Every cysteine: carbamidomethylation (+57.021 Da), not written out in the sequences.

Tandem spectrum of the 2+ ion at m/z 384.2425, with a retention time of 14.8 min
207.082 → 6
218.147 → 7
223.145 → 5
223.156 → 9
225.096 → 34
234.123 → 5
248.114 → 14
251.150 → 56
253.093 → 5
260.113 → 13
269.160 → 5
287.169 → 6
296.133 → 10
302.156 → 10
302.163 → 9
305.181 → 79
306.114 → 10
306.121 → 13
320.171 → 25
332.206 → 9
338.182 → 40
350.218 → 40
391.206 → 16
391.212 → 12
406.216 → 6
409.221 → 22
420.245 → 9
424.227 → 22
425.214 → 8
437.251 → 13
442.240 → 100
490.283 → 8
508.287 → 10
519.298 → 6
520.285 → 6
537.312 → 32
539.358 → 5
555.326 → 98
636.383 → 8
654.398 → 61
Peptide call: LVLHSAK - very strong
Elemental formula: C35H62N10O9; Calculated mass: 766.4701 Da; Precursor mass error: +0.4 ppm; From protein: Maleylpyruvate isomerase (CCNA_03683, A0A0H3CFM6); Residues: 3-9; Protein's organism: Caulobacter vibrioides
Fragment matches: y4 = 442.24 | y5 = 555.33 | y3 = 305.18 | y6 = 654.40 | internal LH = 251.15 | internal LHS = 338.18 | internal VLH = 350.22 | internal HS = 225.10 | y5-H2O = 537.31 | internal LHS-H2O = 320.17 | y4-H2O = 424.23 | internal LHSA = 409.22 | internal VLHS = 437.25 | internal HSA = 296.13 | internal LH-CO = 223.16 | y6-H2O = 636.38 | y4-NH3 = 425.21 | y2 = 218.15 | y3-H2O = 287.17 | y5-H2O(2+) = 269.16

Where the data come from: The sample material stems from Caulobacter vibrioides NA1000. The sample: strain: NA1000; material: whole cells. The proteins underwent trypsin digestion. Data acquired on timsTOF Pro.